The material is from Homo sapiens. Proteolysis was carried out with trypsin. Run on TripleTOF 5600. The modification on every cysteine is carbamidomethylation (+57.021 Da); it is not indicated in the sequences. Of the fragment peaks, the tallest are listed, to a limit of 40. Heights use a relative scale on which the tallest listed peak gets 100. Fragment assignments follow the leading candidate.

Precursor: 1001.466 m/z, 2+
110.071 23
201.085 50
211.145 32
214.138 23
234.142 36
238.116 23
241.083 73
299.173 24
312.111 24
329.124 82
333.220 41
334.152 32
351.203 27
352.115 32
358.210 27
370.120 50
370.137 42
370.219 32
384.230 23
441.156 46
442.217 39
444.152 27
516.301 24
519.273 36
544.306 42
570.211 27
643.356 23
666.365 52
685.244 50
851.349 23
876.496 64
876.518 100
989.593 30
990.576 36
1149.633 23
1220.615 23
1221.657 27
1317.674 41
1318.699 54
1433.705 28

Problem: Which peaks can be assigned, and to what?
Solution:
234.142,y2 +SK
333.220,y3 +V
666.365,y5 +FW
876.496,y7 +PI
989.593,y8 +I
1149.633,y9 +C
241.083,b2 +(pyro)-QE
370.120,b3 +E
441.156,b4 +A
570.211,b5 +E
685.244,b6 +D
352.115,b3-H2O
442.217,internal-PACI

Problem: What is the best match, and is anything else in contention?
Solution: (pyro)-QEEAEDPACIPIFWVSK
ID confidence: 99%

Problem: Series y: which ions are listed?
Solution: y2, y3, y5, y7, y8 and y9.